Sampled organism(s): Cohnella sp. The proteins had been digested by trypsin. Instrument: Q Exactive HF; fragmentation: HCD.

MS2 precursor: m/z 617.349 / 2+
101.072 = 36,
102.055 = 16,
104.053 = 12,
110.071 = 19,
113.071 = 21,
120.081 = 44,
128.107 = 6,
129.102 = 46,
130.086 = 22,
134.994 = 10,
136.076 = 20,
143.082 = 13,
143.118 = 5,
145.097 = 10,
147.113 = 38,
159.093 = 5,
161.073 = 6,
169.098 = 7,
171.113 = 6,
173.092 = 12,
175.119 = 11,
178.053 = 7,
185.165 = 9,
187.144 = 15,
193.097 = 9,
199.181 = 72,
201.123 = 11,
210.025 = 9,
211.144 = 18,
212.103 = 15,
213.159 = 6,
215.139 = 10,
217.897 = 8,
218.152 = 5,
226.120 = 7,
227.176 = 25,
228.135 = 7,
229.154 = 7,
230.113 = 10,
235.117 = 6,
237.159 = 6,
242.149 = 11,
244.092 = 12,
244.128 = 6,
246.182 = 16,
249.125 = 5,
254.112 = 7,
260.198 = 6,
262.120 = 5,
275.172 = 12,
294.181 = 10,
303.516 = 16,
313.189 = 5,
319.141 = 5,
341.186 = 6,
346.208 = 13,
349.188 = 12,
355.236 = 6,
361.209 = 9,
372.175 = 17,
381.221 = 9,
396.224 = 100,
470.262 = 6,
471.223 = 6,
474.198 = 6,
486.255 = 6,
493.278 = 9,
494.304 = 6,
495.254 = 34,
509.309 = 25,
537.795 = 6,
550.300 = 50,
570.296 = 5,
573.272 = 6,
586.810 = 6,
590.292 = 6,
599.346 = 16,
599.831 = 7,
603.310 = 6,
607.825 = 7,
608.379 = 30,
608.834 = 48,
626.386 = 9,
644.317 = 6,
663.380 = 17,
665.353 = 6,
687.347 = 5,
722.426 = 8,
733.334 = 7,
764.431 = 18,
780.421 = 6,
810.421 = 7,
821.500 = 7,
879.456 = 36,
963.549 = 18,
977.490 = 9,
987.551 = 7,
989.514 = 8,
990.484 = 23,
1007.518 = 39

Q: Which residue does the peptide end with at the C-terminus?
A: Lysine, K.

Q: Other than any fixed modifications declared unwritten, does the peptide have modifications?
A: The answer is no.

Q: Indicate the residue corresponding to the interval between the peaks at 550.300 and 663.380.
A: The two peaks differ by 113.080; this matches leucine or isoleucine (L/I), residue mass 113.084.

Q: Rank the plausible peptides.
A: LLQDTIGFAGAK
P(correct): 99%

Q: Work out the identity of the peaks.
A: 101.072 is imm Q, 120.081 is imm F, 129.102 is y1-H2O, 130.086 is y1-NH3, 147.113 is y1, 199.181 is a2, 201.123 is y2-NH3, 218.152 is y2, 227.176 is b2, 275.172 is y3, 346.208 is y4, 355.236 is b3, 470.262 is b4, 493.278 is y5, 495.254 is y10-H2O++, 550.300 is y6, 608.834 is p-NH3++, 663.380 is y7, 764.431 is y8, 879.456 is y9, 989.514 is y10-H2O, 990.484 is y10-NH3, 1007.518 is y10

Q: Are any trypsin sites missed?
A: Count: 0.

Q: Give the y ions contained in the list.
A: y1, y2, y3, y4, y5, y6, y7, y8, y9 and y10.